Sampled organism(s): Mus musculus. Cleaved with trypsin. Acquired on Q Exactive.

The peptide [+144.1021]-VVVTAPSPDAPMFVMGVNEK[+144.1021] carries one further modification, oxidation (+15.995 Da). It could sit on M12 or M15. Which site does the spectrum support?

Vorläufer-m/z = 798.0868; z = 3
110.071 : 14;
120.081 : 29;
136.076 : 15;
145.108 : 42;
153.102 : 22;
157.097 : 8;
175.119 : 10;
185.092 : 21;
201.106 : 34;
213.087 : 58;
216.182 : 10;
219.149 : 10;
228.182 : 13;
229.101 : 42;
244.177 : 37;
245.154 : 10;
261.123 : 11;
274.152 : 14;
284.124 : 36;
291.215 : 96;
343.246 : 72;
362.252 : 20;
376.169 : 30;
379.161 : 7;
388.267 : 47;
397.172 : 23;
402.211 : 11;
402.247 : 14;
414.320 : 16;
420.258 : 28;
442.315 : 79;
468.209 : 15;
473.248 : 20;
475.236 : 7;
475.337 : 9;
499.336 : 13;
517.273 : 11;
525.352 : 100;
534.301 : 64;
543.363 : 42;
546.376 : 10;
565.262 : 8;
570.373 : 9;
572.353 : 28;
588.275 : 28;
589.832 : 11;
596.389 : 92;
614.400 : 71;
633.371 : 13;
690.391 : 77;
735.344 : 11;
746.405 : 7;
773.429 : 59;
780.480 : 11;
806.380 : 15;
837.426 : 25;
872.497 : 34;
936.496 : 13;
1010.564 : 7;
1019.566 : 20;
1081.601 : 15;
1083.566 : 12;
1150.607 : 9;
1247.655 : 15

M15 carries the modification: [+144.1021]-VVVTAPSPDAPMFVM[+15.9949]GVNEK[+144.1021]. Agreement with y6 at 837.426, y7 at 936.496 and y8 at 1083.566 is found for M15 but not for M12.

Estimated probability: 99%
Interpreted peaks: 120.081 imm F | 145.108 cleaved tag | 157.097 internal-GV | 185.092 internal-PS | 201.106 internal-PM-CO | 213.087 internal-PD | 216.182 a1 | 229.101 internal-PM | 244.177 b1 | 284.124 internal-PDA | 291.215 y1 | 343.246 b2 | 376.169 internal-PMF | 397.172 internal-PSPD | 402.247 y2-H2O | 414.320 a3 | 420.258 y2 | 442.315 b3 | 468.209 internal-PSPDA | 475.236 internal-PMFV | 517.273 y3-NH3 | 525.352 b4-H2O | 534.301 y3 | 543.363 b4 | 565.262 internal-PSPDAP | 596.389 b5-H2O | 614.400 b5 | 633.371 y4 | 690.391 y5 | 773.429 y6-CH4SO | 780.480 b7-H2O | 837.426 y6 | 872.497 y7-CH4SO | 936.496 y7 | 1010.564 b9 | 1019.566 y8-CH4SO | 1081.601 b10 | 1083.566 y8 | 1150.607 y9-CH4SO | 1247.655 y10-CH4SO